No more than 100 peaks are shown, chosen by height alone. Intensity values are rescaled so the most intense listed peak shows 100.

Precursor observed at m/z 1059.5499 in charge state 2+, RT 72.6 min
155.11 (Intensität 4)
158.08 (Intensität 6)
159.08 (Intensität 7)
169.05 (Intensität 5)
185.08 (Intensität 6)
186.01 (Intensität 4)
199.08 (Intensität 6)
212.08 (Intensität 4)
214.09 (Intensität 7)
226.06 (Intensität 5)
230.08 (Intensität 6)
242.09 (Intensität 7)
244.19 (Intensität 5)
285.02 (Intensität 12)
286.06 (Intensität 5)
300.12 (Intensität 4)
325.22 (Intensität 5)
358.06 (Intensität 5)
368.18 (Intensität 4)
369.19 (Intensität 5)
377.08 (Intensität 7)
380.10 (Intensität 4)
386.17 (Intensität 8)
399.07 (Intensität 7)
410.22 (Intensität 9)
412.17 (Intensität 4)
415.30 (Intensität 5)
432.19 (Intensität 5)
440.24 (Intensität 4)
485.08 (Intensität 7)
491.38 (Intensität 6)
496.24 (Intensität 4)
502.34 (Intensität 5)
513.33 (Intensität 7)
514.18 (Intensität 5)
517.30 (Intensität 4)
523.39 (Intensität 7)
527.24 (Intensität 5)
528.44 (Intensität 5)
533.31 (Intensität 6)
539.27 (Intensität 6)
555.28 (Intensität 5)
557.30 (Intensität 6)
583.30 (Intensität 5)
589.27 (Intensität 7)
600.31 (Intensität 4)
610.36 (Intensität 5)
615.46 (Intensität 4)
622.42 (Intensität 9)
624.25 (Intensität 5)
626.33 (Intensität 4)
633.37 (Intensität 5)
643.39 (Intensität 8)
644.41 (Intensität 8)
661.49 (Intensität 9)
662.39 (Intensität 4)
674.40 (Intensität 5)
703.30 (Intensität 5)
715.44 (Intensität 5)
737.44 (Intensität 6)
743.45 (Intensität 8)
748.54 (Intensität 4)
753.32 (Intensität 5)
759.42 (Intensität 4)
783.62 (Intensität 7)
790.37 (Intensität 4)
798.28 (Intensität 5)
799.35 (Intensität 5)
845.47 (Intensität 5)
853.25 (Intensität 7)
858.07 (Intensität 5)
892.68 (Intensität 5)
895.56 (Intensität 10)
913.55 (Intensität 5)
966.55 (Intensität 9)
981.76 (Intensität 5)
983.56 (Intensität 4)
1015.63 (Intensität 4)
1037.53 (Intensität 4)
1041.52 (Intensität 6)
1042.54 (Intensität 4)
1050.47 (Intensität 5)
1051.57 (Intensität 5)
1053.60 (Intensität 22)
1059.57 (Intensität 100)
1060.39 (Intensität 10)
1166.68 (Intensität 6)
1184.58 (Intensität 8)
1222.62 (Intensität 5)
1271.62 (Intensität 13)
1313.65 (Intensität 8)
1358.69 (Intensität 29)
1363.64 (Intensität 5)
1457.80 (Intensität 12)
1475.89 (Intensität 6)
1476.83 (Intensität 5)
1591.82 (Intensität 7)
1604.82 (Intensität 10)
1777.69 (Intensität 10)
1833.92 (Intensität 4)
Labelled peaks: y1 155.11, y2 226.06, y4 410.22, y5 523.39, y6 622.42, y7 737.44, y9 895.56, y10 966.55, y11 1053.60, y11(2+) 527.24, y12 1184.58, y13 1271.62, y14 1358.69, y15 1457.80, y16 1604.82, y18 1833.92, b3 285.02, b4 386.17, b6 661.49, b2-NH3 169.05, b4-H2O 368.18, b4-NH3 369.19, b5-H2O 496.24, b6-H2O 643.39, b7-NH3 743.45, b14-H2O 1363.64, a2 158.08, a6 633.37, a10 1037.53, parent-H2O(2+) 1050.47, b6 13C 662.39
Matches:
* NAVTQFVSSMSASADVLALAK(+8) [99%]
Modified residues: a heavy SILAC label on K21
Calculated monoisotopic mass: 2117.0918 Da
Precursor mass error: -3.1 ppm
Share of listed intensity explained: 35%
Bonds covered: 16 of 20
Precursor neutral mass: 2117.085 Da

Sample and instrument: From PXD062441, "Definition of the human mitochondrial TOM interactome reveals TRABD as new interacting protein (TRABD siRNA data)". Derived from Homo sapiens. Recorded for this sample: strain: HEK293 Flp-In T-REx; material: whole cell lysate; medium: SILAC DMEM high glucose with 10% dialyzed FBS; time: 72 h after siRNA transfection; silac mix: TRABD siRNA versus non-targeting siRNA. The protease used was trypsin. Instrument: Orbitrap Ascend (fragmentation by HCD). Expect fragment mass errors of up to 0.5 m/z.